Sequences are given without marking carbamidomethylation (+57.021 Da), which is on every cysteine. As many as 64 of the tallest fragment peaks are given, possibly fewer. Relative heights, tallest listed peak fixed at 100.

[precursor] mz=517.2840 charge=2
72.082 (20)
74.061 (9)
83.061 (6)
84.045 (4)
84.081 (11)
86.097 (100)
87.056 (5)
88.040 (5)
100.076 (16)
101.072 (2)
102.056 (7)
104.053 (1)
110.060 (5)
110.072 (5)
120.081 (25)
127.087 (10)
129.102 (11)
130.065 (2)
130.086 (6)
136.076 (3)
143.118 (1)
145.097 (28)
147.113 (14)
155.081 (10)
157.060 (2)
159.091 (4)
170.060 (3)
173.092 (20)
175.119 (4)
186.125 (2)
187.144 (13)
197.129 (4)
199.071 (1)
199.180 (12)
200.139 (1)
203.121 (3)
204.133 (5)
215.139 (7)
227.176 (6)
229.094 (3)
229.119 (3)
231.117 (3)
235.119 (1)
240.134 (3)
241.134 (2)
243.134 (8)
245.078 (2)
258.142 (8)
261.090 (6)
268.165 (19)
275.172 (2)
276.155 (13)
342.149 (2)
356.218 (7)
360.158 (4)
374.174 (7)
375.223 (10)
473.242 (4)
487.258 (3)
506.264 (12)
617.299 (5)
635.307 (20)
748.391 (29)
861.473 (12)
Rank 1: ATLLEMVEK, probability 99%
Elemental formula: C45H80N10O15S
Precursor error: +0.9 ppm
Matched intensity: 79%
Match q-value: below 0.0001
Order taken from the database: A1-T2
Marked peaks: 86.097 (imm(L/I)), 748.391 (y6), 145.097 (a2), 635.307 (y5), 173.092 (b2), 72.082 (imm(V)), 268.165 (b3-H2O), 147.113 (y1), 187.144 (int TL-CO), 276.155 (y2), 506.264 (y4), 861.473 (y7), 199.180 (int LL-CO), 129.102 (y1-H2O), 84.081 (imm(K-NH3)), 375.223 (y3), 155.081 (b2-H2O), 74.061 (imm(T)), 243.134 (int LE), 258.142 (y2-H2O), 374.174 (int LEM), 102.056 (imm(E)), 356.218 (int LLE), 215.139 (int TL), 261.090 (int EM), 227.176 (int LL), 130.086 (y1-NH3), 617.299 (y5-H2O), 360.158 (int EMV), 84.045 (imm(E-H2O)), 197.129 (int TL-H2O), 473.242 (int LEMV), 229.119 (int VE), 487.258 (int LLEM), 231.117 (int MV), 203.121 (int MV-CO), 342.149 (int EMV-H2O), 104.053 (imm(M))

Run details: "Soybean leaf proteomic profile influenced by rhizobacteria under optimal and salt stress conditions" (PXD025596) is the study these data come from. Taxon: Glycine max. The sample: material: leaf; setting: growth chamber, vermiculite; time: 28 days after planting. Peptides were generated by digestion with trypsin. Spectra from Q Exactive HF.